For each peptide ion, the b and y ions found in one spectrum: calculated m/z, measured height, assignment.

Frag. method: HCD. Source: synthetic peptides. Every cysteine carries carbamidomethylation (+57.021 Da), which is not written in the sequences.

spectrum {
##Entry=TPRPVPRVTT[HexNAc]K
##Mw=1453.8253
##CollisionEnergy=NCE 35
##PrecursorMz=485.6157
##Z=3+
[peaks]
147.113[520] [y1]
199.108[210] [b2]
355.209[1000] [b3]
402.746[510] [b7^2+]
452.280[110] [b8^2+]
502.804[210] [b9^2+]
551.330[560] [b5]
}

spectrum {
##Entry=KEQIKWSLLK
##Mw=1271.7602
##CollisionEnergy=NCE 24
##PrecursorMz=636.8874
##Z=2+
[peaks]
147.113[299] [y1]
258.145[75] [b2]
260.197[194] [y2]
373.281[45] [y3]
386.203[60] [b3]
460.313[104] [y4]
499.287[209] [b4]
507.293[45] [b8^2+]
508.319[149] [y8^2+]
563.835[343] [b9^2+]
572.840[1000] [y9^2+]
627.382[119] [b5]
646.392[224] [y5]
774.487[179] [y6]
813.462[60] [b6]
887.571[134] [y7]
900.494[45] [b7]
1013.578[119] [b8]
1015.630[254] [y8]
1126.662[239] [b9]
1144.672[269] [y9]
}

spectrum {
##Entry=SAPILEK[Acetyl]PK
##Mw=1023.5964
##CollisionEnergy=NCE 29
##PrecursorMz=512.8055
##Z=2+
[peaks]
147.113[10] [y1]
159.076[50] [b2]
244.166[40] [y2]
256.129[30] [b3]
414.271[40] [y3]
433.771[1000] [y7^2+]
469.289[10] [y8^2+]
543.314[90] [y4]
656.398[420] [y5]
769.482[120] [y6]
866.535[130] [y7]
}

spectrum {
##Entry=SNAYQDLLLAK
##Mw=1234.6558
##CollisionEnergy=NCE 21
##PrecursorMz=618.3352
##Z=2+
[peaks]
147.113[160] [y1]
202.082[960] [b2]
218.150[320] [y2]
273.119[860] [b3]
331.234[280] [y3]
400.747[30] [y7^2+]
436.183[200] [b4]
444.318[160] [y4]
482.279[70] [y8^2+]
517.798[190] [y9^2+]
557.402[90] [y5]
564.241[60] [b5]
574.819[80] [y10^2+]
672.429[440] [y6]
679.268[30] [b6]
792.352[40] [b7]
800.488[1000] [y7]
905.436[80] [b8]
963.551[870] [y8]
1018.520[80] [b9]
1034.588[730] [y9]
1089.557[60] [b10]
}

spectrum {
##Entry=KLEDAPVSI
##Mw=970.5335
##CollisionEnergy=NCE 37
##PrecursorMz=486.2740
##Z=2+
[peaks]
132.102[860] [y1]
219.134[1000] [y2]
242.186[50] [b2]
327.676[20] [b6^2+]
371.229[200] [b3]
415.255[20] [y4]
486.256[180] [b4]
557.293[970] [b5]
654.346[90] [b6]
753.414[150] [b7]
840.446[30] [b8]
}